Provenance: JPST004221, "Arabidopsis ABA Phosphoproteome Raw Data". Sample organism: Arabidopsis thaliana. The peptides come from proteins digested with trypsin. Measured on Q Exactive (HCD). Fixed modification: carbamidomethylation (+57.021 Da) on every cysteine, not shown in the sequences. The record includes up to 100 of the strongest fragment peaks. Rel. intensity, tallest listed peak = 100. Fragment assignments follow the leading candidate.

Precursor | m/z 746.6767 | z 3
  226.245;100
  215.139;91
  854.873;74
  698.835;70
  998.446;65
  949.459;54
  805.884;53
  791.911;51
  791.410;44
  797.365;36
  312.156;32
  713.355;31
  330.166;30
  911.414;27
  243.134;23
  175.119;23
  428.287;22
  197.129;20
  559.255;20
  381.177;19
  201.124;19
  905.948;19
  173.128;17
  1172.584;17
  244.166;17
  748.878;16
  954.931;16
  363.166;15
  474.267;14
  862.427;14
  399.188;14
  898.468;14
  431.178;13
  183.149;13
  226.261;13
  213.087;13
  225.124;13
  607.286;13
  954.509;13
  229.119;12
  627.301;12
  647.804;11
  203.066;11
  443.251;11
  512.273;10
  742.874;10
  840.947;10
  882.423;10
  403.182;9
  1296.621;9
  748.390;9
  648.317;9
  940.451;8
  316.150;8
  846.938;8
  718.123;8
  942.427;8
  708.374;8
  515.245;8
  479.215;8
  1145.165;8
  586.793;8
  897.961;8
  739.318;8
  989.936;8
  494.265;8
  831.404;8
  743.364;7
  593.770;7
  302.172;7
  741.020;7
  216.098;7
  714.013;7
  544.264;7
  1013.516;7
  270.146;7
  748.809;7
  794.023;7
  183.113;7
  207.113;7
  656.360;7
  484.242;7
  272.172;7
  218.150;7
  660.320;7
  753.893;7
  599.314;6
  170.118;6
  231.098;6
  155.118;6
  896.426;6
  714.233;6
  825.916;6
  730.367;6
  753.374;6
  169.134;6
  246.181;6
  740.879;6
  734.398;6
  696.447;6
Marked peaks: y1 +R = 175.119, y4 +EGI = 474.267, y9^2 = 559.255, y13^2 = 797.365, y14^2 +D = 854.873, y15^2 +L = 911.414, y16^2 +S = 954.931, y17^2 +S = 998.446, b2 +EI = 243.134, b3 +S = 330.166, b9 = 954.509, y10-H3PO4^2 = 593.770, y12-H3PO4^2 = 698.835, y12-NH3^2 = 739.318, y14-H3PO4^2 = 805.884, y15-H3PO4^2 = 862.427, y16-H3PO4^2 = 905.948, y17-H3PO4^2 = 949.459, y17-NH3^2 = 989.936, b2-H2O = 225.124, b3-H2O = 312.156, b4-H2O = 399.188, b5-H2O = 512.273, b6-H2O = 627.301, a2 = 215.139, a3 = 302.172, precursor-H3PO4^3 = 714.013, int VP-CO = 169.134, int IS-CO = 173.128, int IS-H2O = 183.113, int VP = 197.129, int IS = 201.124, int LD = 229.119, int SLD = 316.150, int SSLD = 403.182
Candidates, best first:
1. EISSLDVPLS(+79.97)PCRDDEGIR - confident, 99%
Mods: phosphorylation on S10; Precursor mass error: +2.1 ppm; Cleavages seen: 9 of 18; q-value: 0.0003